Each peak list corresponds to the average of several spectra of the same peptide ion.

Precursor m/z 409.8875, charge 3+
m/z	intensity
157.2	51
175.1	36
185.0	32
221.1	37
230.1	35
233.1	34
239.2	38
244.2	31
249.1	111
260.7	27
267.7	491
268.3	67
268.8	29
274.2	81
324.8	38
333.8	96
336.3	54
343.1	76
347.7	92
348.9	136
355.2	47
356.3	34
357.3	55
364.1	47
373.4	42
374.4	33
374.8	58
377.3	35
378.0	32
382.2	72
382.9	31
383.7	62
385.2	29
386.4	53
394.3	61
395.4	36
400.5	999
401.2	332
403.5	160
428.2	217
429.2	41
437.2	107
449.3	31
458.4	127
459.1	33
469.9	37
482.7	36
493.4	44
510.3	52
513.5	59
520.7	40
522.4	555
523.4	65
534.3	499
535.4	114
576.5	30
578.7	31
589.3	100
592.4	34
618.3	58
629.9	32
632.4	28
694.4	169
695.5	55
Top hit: ALKDEHPYVR (confident)
Chemical formula: C55H86N16O16; Calculated mass: 1226.6408 Da; Taxon: Schizosaccharomyces pombe; Residues whose order the peaks leave open: A1-L2, E5-H6
Ions assigned:
157.2	51	?
175.1	36	y1
185.0	32	?
221.1	37	?
230.1	35	?
233.1	34	?
239.2	38	?
244.2	31	?
249.1	111	?
260.7	27	?
267.7	491	y6^3 or y4^2
268.3	67	?
268.8	29	?
274.2	81	y2
324.8	38	?
333.8	96	?
336.3	54	?
343.1	76	?
347.7	92	b6^2
348.9	136	y8^3
355.2	47	?
356.3	34	?
357.3	55	?
364.1	47	?
373.4	42	?
374.4	33	?
374.8	58	?
377.3	35	?
378.0	32	?
382.2	72	?
382.9	31	?
383.7	62	?
385.2	29	?
386.4	53	?
394.3	61	?
395.4	36	?
400.5	999	y6^2
401.2	332	?
403.5	160	?
428.2	217	b4
429.2	41	b4 13C
437.2	107	y3
449.3	31	?
458.4	127	y7^2
459.1	33	?
469.9	37	?
482.7	36	?
493.4	44	?
510.3	52	?
513.5	59	?
520.7	40	?
522.4	555	y8^2
523.4	65	?
534.3	499	y4
535.4	114	y4 13C
576.5	30	?
578.7	31	?
589.3	100	?
592.4	34	?
618.3	58	?
629.9	32	?
632.4	28	?
694.4	169	b6
695.5	55	b6 13C

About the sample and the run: organism=Schizosaccharomyces pombe. Which fragmentation method? CID. Fragment masses are of low resolution, good to about 0.5 m/z.